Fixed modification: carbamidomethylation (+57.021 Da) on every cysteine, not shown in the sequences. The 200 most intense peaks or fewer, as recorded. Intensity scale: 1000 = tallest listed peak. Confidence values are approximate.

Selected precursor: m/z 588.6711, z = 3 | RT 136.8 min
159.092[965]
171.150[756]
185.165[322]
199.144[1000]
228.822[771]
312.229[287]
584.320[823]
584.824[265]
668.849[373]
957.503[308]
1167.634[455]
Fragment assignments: 957.503 [y8]; 1167.634 [y10 +PI]; 584.320 [y10 2+]; 199.144 [b2 +VV]; 312.229 [b3 +L]; 668.849 [y11-NH3 2+]; 171.150 [a2]; 159.092 [Imm-W]; 584.824 [y10 2+ iso1]
Sequence: VVLVWPILHLCSTAR
Match confidence: 0.90
Other candidates: none close
Mods: only the fixed ones; Formula: C82H134N22O19S; Monoisotopic mass: 1762.9916 Da; Share of listed intensity explained: 83%; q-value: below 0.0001; Organism: Caenorhabditis elegans

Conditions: The sample was taken from Caenorhabditis elegans. Young adult worms sonicated in PTS buffer; biotinylated proteins enriched on streptavidin agarose; reduced, alkylated, trypsin digested, detergent removed, C18 desalted. The sample: material: whole animals, neuronal proteins labelled by TurboID; genotype: pan-neuronal pkc-1(A160E) gain of function; pan-neuronal TurboID; time: young adult; extract: streptavidin-enriched proteins, total peptides. The digestion used trypsin. Peptides were fragmented with HCD and the spectra were recorded on Q Exactive HF.